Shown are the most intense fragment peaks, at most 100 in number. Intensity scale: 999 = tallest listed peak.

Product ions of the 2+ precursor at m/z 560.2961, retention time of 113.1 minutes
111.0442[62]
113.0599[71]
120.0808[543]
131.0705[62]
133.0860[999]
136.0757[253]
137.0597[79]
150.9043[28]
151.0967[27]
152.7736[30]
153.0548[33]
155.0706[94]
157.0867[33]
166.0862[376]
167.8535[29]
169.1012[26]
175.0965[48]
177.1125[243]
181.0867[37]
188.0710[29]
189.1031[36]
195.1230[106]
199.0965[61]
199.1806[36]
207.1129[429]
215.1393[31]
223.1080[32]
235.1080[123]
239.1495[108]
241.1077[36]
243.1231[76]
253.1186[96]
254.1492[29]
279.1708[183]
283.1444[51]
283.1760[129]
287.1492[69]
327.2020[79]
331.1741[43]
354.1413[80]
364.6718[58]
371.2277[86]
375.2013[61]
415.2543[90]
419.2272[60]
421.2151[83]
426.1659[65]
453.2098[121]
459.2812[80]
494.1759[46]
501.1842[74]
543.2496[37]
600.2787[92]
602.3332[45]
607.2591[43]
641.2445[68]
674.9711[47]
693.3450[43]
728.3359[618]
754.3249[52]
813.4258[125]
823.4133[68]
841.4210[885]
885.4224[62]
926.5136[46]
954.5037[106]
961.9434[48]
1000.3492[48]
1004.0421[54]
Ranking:
1. SEHVFQILF | high
Modified residues: none
Elemental formula: C54H78N12O14
Monoisotopic mass: 1118.5760 Da
Explained intensity: 42%
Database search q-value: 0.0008
Order not shown by the fragments: S1-H3
Annotation:
| m/z | ion |
|---|---|
| 166.09 | y1 |
| 279.17 | y2 |
| 354.14 | b3 |
| 453.21 | b4 |
| 600.28 | b5 |
| 728.34 | b6 |
| 364.67 | b6(2+) |
| 841.42 | b7 |
| 421.22 | b7(2+) |
| 954.50 | b8 |
| 823.41 | b7-18 |
| 813.43 | a7 |
| 926.51 | a8 |
| 375.20 | int. VFQ |
| 120.08 | immonium F |

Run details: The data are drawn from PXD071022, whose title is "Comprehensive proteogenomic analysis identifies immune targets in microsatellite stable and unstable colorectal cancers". Organism of origin: Homo sapiens. The spectra come from peptides that were not subjected to protease digestion. Spectra from Orbitrap Ascend.